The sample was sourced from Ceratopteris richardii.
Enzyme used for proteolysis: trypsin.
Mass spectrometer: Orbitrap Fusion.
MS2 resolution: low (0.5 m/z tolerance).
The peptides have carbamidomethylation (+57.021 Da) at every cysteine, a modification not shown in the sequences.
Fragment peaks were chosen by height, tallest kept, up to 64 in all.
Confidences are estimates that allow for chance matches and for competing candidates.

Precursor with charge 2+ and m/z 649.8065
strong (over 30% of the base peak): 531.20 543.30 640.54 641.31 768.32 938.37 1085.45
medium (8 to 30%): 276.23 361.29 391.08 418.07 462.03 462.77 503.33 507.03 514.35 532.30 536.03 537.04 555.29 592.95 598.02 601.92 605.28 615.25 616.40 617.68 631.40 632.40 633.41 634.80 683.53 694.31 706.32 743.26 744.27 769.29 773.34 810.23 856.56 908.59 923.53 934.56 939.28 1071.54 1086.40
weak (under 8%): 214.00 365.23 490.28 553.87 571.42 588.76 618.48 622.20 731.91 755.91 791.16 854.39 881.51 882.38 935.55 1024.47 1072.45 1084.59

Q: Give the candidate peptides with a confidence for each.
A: NVM(ox)GIYDVDTR (confidence 0.99)

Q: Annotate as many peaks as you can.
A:
b(2): 214.00
y(2): 276.23
y(3): 391.08
b(4): 418.07
y(4): 490.28
b(5): 531.20
b(5) isotope: 532.30
y(9) 2+: 543.30
y(10) 2+: 592.95
y(5): 605.28
precursor-H2O 2+: 640.54
b(6): 694.31
y(6): 768.32
y(6) isotope: 769.29
b(7)-H2O: 791.16
y(7): 881.51
y(8): 938.37
y(8) isotope: 939.28
y(9): 1085.45
y(9) isotope: 1086.40

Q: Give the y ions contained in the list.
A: y2, y3, y4, y5, y6, y7, y8, y9 and y10.